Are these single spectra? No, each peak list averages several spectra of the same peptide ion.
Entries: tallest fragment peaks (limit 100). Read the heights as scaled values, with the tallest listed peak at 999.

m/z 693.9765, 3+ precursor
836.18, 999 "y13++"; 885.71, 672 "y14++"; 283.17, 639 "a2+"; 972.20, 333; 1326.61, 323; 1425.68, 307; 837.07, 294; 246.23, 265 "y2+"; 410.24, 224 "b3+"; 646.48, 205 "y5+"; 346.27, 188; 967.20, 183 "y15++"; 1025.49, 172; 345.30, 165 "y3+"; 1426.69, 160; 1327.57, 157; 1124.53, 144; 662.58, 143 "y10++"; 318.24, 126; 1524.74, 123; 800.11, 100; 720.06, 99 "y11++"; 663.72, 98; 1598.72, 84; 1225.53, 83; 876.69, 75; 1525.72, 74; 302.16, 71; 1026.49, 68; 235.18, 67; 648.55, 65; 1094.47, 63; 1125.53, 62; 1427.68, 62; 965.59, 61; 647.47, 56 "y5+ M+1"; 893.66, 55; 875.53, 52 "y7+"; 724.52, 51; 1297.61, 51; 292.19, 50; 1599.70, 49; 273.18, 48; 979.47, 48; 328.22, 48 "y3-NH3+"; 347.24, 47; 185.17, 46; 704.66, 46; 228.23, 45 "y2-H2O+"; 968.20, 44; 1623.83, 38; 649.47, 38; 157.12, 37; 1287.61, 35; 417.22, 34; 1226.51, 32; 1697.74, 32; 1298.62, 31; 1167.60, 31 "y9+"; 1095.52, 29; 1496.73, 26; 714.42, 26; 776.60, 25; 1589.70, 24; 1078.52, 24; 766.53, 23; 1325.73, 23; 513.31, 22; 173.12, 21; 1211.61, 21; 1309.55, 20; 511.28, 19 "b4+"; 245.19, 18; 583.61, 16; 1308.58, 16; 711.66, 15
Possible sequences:
1. M(+15.99)YVTMDRYENDWDVVK | almost certain
PTMs: oxidation on M1; Theoretical neutral mass: 2078.9078 Da; Cleavages seen: 11 of 15; From protein: 2,3-bisphosphoglycerate-independent phosphoglycerate mutase (P30792); Species: Zea mays

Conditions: This sample is of Zea mays origin. Peptides were fragmented with HCD. Fragment masses are of low resolution, good to about 0.5 m/z.